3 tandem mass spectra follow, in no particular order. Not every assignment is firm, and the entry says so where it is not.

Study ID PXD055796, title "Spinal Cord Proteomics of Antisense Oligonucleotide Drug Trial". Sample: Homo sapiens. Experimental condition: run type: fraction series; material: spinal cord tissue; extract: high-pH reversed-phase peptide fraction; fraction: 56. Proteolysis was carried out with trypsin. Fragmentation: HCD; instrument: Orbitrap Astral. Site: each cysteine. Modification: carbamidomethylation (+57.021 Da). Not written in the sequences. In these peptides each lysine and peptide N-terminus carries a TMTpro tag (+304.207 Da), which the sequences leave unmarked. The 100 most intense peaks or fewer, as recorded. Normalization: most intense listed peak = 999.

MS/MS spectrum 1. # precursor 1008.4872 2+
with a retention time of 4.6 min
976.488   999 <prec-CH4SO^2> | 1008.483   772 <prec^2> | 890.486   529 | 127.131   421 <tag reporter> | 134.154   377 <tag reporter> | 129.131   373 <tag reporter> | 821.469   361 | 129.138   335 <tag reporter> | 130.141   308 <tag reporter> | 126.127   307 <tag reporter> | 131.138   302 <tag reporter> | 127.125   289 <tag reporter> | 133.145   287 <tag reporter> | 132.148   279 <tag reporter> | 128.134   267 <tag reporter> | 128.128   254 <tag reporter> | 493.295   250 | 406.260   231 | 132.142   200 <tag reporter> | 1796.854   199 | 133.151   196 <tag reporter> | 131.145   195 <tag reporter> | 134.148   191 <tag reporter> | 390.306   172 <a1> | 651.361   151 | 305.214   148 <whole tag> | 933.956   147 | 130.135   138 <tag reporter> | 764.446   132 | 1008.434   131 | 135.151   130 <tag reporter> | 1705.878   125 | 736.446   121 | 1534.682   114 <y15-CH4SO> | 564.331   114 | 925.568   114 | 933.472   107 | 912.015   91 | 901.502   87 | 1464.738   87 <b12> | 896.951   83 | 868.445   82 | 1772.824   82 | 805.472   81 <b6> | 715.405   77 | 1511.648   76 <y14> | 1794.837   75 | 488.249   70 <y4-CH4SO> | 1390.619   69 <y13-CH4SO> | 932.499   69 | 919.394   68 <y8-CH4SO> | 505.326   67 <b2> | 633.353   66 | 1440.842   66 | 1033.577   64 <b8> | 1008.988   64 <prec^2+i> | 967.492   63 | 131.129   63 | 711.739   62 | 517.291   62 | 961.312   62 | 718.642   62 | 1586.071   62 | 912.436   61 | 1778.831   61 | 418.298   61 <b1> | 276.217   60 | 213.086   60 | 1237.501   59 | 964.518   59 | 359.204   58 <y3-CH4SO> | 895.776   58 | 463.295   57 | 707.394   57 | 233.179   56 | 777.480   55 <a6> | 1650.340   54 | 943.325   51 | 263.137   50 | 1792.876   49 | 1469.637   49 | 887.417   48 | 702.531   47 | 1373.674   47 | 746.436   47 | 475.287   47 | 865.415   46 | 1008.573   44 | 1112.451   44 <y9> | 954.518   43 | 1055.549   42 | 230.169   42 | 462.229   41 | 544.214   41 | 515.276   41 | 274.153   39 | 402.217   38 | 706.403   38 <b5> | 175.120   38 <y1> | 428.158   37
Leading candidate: ISGGSVVEMQGDEM(ox)TR (fairly confident, 90%)

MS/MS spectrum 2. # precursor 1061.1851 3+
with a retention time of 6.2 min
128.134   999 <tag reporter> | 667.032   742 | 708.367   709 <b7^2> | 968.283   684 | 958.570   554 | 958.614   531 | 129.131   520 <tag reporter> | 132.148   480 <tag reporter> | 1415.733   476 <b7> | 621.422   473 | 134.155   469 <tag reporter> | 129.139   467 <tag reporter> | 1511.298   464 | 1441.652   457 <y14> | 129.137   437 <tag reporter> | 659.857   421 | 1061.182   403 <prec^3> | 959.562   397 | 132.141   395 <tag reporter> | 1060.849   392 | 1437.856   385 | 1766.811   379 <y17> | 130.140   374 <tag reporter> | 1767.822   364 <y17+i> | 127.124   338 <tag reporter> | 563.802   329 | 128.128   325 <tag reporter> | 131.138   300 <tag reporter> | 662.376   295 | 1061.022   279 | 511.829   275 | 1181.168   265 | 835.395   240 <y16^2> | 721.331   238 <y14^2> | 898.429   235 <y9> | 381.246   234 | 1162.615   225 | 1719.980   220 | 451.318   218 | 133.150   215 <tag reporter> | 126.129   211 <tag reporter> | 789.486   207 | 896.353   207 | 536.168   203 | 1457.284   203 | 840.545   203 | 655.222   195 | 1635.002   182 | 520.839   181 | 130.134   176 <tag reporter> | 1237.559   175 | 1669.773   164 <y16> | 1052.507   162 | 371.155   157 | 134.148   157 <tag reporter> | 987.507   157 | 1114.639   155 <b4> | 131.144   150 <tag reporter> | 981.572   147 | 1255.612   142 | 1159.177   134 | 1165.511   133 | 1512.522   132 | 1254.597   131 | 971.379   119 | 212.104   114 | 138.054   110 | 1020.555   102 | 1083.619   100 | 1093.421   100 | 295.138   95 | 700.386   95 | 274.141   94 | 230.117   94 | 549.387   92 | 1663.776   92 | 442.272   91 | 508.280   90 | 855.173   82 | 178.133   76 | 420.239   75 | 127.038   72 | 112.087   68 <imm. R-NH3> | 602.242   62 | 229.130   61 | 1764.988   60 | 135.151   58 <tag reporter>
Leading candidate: KFDDGEDPLDAESQQGGGGNPFHR (tentative, 60%)

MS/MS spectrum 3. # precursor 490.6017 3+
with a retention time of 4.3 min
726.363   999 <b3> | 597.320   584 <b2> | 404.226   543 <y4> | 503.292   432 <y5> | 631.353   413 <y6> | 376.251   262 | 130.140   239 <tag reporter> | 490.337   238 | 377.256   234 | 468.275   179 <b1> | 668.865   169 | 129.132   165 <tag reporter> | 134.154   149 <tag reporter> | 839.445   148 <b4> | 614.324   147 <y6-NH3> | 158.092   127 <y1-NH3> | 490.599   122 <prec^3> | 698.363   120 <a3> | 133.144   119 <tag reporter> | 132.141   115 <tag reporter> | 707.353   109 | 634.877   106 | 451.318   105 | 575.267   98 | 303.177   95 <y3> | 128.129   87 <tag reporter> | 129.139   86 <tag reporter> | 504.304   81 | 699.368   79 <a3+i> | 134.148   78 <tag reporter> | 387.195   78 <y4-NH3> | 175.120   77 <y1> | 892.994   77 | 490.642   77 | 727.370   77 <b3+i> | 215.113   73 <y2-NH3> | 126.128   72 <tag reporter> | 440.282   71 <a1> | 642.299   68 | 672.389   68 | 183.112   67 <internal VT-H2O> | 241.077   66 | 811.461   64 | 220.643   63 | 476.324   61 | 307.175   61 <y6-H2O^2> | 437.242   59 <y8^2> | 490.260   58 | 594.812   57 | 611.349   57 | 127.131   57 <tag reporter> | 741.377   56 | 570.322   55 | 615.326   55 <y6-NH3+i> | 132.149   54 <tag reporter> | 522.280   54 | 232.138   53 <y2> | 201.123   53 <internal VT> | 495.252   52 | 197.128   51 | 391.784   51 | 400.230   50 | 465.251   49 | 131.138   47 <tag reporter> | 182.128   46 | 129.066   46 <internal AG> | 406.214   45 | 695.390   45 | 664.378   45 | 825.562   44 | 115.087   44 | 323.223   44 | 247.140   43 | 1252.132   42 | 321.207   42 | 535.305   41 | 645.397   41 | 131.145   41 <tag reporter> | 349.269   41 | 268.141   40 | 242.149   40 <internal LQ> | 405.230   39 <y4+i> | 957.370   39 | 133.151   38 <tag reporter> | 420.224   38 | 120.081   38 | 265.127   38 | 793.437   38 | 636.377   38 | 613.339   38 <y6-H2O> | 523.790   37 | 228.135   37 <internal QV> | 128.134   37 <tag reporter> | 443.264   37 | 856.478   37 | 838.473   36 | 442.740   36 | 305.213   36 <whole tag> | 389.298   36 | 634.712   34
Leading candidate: YEELQVTAGR (confident, 99%)